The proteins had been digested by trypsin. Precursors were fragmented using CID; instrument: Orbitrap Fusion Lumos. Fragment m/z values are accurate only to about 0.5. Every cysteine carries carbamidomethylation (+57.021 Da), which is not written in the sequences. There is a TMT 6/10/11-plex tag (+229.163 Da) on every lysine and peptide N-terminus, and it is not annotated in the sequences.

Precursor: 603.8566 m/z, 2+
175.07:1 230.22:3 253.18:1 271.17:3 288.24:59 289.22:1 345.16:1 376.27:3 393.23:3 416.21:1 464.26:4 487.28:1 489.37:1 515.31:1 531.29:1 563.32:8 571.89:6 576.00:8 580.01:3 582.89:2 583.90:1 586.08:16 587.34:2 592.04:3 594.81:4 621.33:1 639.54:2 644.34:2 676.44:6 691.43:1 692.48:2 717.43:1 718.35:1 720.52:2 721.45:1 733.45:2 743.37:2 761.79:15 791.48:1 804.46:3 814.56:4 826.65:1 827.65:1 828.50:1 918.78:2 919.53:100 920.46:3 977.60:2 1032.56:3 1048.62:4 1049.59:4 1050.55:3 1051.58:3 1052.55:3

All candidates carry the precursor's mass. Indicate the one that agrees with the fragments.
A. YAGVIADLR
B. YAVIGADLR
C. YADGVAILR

B - YAVIGADLR. In terms of matched b and y ions, the counts are 11 for A, 14 for B and 8 for C.

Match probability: 99%
Labelled peaks: 175.07 y1; 288.24 y2; 644.34 y6; 814.56 y8; 393.23 b1; 464.26 b2; 563.32 b3; 676.44 b4; 733.45 b5; 804.46 b6; 919.53 b7; 1032.56 b8; 271.17 y2-NH3; 594.81 prec-H2O(2+); 920.46 b7 M+1